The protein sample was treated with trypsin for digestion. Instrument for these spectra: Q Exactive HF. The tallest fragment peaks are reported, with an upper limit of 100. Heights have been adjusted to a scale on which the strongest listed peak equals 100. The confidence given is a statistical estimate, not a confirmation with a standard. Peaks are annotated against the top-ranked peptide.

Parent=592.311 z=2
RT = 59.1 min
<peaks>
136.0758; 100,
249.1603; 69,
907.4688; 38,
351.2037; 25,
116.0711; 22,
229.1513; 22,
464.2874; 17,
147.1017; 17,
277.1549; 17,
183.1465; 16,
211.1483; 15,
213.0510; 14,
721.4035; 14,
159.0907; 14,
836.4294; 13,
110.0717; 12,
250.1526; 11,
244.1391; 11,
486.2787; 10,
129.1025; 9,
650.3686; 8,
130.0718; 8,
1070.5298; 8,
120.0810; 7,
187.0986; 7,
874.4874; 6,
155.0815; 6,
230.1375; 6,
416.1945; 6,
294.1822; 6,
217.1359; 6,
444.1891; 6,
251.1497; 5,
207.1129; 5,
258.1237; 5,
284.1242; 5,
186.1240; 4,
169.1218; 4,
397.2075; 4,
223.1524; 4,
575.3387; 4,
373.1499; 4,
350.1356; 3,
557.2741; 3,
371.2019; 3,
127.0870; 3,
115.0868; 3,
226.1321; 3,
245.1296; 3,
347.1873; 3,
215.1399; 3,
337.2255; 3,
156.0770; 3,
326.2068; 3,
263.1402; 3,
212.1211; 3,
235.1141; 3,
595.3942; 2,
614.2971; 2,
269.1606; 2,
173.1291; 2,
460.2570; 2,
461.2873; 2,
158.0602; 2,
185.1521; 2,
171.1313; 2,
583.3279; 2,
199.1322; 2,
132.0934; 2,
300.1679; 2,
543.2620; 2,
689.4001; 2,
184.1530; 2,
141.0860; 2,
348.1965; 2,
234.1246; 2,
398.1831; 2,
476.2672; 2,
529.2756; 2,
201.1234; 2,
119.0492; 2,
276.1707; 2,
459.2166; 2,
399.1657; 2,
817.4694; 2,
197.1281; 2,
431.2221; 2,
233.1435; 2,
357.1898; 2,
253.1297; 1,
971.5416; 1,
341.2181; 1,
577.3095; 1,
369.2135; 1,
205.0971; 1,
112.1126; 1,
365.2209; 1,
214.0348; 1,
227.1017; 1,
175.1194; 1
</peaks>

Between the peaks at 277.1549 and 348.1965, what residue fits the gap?
Measured gap 71.0416 versus residue mass 71.0371: a match to alanine (A).

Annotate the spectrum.
- 294.1822: y2
- 351.2037: y3
- 464.2874: y4
- 650.3686: y5
- 721.4035: y6
- 836.4294: y7
- 907.4688: y8
- 1070.5298: y9
- 277.1549: b2
- 348.1965: b3
- 129.1025: y1-H2O
- 276.1707: y2-H2O
- 249.1603: a2
- 205.0971: internal-GF
- 258.1237: internal-AW
- 350.1356: internal-YAD
- 357.1898: internal-WLG
- 373.1499: internal-DAW
- 444.1891: internal-ADAW
- 120.0810: imm(F)
- 136.0758: imm(Y)
- 159.0907: imm(W)

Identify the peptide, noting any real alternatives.
- LYADAWLGFK (99%)

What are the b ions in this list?
b2 and b3.